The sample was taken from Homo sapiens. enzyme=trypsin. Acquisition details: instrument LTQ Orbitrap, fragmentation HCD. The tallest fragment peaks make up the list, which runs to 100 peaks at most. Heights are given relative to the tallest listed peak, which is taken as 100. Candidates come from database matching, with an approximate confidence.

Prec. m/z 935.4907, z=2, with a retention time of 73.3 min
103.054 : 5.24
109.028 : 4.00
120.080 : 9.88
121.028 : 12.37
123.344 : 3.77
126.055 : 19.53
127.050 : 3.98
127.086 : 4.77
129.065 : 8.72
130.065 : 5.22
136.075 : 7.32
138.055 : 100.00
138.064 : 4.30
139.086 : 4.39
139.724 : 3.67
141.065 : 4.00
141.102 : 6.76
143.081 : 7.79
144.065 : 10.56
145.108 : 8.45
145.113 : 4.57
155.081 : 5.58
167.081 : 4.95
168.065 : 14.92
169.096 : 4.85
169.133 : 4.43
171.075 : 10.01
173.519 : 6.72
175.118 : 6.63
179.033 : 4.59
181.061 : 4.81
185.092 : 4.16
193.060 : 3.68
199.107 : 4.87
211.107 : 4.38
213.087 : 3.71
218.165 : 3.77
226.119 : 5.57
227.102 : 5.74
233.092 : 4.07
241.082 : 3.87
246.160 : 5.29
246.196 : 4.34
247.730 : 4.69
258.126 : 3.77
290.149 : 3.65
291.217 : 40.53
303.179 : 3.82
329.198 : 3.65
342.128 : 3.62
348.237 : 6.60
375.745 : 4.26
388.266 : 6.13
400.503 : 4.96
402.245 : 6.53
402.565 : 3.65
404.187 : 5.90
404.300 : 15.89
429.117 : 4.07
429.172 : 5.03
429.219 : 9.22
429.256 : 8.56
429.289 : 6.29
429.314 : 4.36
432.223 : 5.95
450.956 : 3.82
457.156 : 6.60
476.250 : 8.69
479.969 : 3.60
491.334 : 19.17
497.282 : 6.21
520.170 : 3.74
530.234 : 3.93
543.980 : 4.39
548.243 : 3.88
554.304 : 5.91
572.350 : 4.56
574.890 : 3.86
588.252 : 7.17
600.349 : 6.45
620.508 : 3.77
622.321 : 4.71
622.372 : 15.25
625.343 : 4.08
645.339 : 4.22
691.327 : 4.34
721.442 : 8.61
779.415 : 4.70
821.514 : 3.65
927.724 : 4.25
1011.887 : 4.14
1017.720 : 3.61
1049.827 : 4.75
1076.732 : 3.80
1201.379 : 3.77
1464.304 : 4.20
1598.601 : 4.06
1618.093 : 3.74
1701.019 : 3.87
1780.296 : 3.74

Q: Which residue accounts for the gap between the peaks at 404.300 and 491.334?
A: The match is serine (S): gap 87.034, residue mass 87.032.

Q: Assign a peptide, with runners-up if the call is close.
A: {"[iTRAQ4plex]-TTESQEETVVMSLK[iTRAQ4plex]": "99%"}

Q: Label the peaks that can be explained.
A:
- 291.217: y1
- 404.300: y2
- 491.334: y3
- 622.372: y4
- 721.442: y5
- 246.160: b1
- 476.250: b3
- 329.198: b2-H2O
- 218.165: a1

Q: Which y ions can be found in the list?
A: y1, y2, y3, y4 and y5.

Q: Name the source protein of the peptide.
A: Caldesmon (CALD1, Q05682), residues 216 to 229.